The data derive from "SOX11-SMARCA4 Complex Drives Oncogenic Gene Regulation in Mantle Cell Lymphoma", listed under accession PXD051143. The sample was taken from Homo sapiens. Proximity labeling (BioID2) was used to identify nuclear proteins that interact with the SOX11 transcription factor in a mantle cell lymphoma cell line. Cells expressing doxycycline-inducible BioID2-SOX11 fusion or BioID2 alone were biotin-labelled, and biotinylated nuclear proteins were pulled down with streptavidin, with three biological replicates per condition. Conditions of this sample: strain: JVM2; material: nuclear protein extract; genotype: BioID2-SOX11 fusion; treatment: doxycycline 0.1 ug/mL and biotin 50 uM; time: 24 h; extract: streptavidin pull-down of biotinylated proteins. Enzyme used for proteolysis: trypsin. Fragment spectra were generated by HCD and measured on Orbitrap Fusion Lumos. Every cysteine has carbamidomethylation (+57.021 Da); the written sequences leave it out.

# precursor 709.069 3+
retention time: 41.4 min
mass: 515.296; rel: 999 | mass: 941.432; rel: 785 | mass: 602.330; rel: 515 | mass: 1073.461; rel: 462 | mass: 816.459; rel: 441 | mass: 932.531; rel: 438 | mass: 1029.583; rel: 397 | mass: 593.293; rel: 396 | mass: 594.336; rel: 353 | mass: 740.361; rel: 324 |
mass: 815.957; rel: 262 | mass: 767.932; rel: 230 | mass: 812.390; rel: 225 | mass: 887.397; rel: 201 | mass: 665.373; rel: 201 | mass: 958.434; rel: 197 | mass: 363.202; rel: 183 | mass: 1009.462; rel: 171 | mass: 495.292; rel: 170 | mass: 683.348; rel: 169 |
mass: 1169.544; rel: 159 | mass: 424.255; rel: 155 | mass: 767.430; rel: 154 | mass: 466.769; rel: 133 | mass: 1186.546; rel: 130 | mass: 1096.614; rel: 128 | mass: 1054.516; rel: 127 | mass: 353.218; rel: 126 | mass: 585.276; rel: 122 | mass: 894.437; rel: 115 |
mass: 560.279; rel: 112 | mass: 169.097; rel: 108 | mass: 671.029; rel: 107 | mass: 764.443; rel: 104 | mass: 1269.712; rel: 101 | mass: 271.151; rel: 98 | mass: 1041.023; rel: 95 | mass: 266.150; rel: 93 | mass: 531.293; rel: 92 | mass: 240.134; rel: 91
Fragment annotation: 594.336 y6+ | 665.373 y7+ | 764.443 y8+ | 932.531 y10+ | 466.769 y10++ | 1029.583 y11+ | 515.296 y11++ | 767.430 y17++ | 815.957 y18++ | 240.134 b3+ | 353.218 b4+ | 424.255 b5+ | 495.292 b6+ | 1096.614 b13+ | 266.150 int. APP | 363.202 int. APPP | 531.293 int. PPPAPA | 767.932 y17++ iso1 | 816.459 y18++ iso1
ID: AAPLAAPPPAPAAPPAVAPPAGPR
P(correct): 0.90
Formula: C99H157N27O25
Calculated monoisotopic mass: 2124.1844 Da
Explained intensity: 50%
Bond coverage: 10 of 23
Protein: Sterile alpha motif domain-containing protein 1 (SAMD1, Q6SPF0)
Location: 174-197
Observed mass: 2124.185 Da
Order not fixed by the main ion series: A1-P3, P8-A13, P15-A16, P19-R24